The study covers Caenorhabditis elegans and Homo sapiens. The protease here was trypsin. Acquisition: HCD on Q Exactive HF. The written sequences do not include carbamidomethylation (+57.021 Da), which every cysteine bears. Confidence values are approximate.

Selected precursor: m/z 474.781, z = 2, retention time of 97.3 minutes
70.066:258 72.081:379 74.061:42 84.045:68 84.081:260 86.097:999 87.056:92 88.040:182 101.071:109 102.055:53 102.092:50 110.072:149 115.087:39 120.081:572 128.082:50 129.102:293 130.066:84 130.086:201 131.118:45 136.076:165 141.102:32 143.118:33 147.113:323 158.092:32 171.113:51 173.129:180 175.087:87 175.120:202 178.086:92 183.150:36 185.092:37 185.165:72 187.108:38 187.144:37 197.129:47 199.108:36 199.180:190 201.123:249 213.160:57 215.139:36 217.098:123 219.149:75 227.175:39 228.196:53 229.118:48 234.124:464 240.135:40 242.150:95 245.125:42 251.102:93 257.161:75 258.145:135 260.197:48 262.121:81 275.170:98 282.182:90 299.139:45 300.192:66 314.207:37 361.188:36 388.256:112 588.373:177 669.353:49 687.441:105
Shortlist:
1) NFVSILQK	0.98
Elemental formula: C44H73N11O12 | Monoisotopic mass: 947.5440 Da | Intensity explained: 68% | Bond coverage: 5 of 7 | Taxon: Caenorhabditis elegans | Neutral mass: 947.547 Da | Stretches of unproven order: N1-F2, S4-I5
Marked peaks:
70.066 258 ?
72.081 379 immonium V
74.061 42 ?
84.045 68 immonium Q-NH3
84.081 260 immonium K-NH3
86.097 999 immonium L/I
87.056 92 a1
88.040 182 ?
101.071 109 immonium Q
102.055 53 ?
102.092 50 ?
110.072 149 ?
115.087 39 ?
120.081 572 immonium F
128.082 50 ?
129.102 293 y1-H2O
130.066 84 ?
130.086 201 y1-NH3
131.118 45 ?
136.076 165 ?
141.102 32 ?
143.118 33 ?
147.113 323 y1
158.092 32 ?
171.113 51 ?
173.129 180 int(SI-CO)
175.087 87 ?
175.120 202 ?
178.086 92 ?
183.150 36 ?
185.092 37 ?
185.165 72 ?
187.108 38 int(VS)
187.144 37 ?
197.129 47 ?
199.108 36 ?
199.180 190 int(IL-CO)
201.123 249 int(SI)
213.160 57 ?
215.139 36 ?
217.098 123 ?
219.149 75 ?
227.175 39 int(IL)
228.196 53 ?
229.118 48 ?
234.124 464 a2
240.135 40 ?
242.150 95 int(LQ)
245.125 42 ?
251.102 93 ?
257.161 75 y2-H2O
258.145 135 y2-NH3
260.197 48 ?
262.121 81 b2
275.170 98 y2
282.182 90 int(VSI-H2O)
299.139 45 ?
300.192 66 int(VSI)
314.207 37 int(SIL)
361.188 36 b3
388.256 112 y3
588.373 177 y5
669.353 49 ?
687.441 105 y6